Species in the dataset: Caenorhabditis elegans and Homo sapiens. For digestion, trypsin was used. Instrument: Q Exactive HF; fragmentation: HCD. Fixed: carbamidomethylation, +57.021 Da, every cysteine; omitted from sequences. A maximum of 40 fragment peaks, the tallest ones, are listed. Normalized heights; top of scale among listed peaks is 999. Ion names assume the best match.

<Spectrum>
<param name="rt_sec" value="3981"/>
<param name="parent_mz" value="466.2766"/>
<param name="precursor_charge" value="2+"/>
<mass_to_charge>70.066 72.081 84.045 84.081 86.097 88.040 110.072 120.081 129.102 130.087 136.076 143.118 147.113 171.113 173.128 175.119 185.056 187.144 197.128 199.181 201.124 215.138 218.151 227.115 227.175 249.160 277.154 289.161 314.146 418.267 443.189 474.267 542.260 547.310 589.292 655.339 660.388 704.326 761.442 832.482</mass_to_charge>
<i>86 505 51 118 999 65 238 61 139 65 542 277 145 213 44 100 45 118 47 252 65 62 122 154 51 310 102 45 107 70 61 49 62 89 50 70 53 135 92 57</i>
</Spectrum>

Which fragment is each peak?
immonium V (72.081); immonium E-H2O (84.045); immonium K-NH3 (84.081); immonium L/I (86.097); y1-H2O (129.102); y1-NH3 (130.087); a2 (143.118); y1 (147.113); b2 (171.113); int(TI-CO) (187.144); int(TI-H2O) (197.128); y2-NH3 (201.124); int(TI) (215.138); y2 (218.151); y4 (418.267); y5 (547.310); y6 (660.388); y7 (761.442); y8 (832.482)

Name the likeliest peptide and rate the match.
{"VATIESLAK": "almost certain, 99%"}

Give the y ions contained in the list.
y1, y2, y4, y5, y6, y7 and y8.

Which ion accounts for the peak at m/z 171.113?
At m/z 171.113 the ion is b2, which denotes the first 2 residues (VA), charge 1+.